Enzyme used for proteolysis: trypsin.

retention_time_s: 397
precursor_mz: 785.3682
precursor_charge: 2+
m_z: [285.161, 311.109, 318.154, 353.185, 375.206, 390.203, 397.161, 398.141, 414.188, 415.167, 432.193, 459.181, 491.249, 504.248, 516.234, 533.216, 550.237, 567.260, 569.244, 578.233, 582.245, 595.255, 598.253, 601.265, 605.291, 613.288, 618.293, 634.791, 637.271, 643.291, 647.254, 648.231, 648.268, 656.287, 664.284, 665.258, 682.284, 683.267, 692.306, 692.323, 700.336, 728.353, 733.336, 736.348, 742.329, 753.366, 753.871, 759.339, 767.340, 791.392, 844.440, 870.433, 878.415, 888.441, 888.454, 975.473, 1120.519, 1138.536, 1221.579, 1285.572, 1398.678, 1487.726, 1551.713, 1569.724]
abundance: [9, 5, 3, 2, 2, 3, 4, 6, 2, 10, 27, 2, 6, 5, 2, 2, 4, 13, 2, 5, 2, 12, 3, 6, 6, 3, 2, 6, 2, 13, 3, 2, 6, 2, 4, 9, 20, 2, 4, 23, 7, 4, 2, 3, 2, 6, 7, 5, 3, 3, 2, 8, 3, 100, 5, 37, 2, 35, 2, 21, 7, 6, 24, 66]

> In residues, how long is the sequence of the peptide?
14 residues.

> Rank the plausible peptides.
NGIM(+15.99)YSPVSNTNEK [99%]

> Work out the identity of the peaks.
- 390.203: y3
- 491.249: y4
- 605.291: y5
- 692.323: y6
- 791.392: y7
- 888.441: y8
- 975.473: y9
- 1138.536: y10
- 1285.572: y11
- 643.291: y11++
- 1398.678: y12
- 728.353: y13++
- 285.161: b3
- 432.193: b4
- 595.255: b5
- 682.284: b6
- 878.415: b8
- 870.433: y8-H2O
- 1120.519: y10-H2O
- 1221.579: y11-CH4SO
- 414.188: b4-H2O
- 415.167: b4-NH3
- 578.233: b5-NH3
- 618.293: b6-CH4SO
- 664.284: b6-H2O
- 665.258: b6-NH3
- 567.260: a5
- 753.366: p-CH4SO++
- 1569.724: p
- 311.109: int. M(+15.99)Y
- 398.141: int. M(+15.99)YS
- 459.181: int. NTNE
- 753.871: p-CH4SO++ 13C

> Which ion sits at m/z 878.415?
The ion b8 accounts for m/z 878.415: the first 8 residues (NGIMYSPV), charge 1+.

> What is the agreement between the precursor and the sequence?
Theoretical m/z = 785.3643, thus error = +4.9 ppm.

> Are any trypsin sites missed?
None present.

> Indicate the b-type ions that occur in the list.
b3, b4, b5, b6 and b8.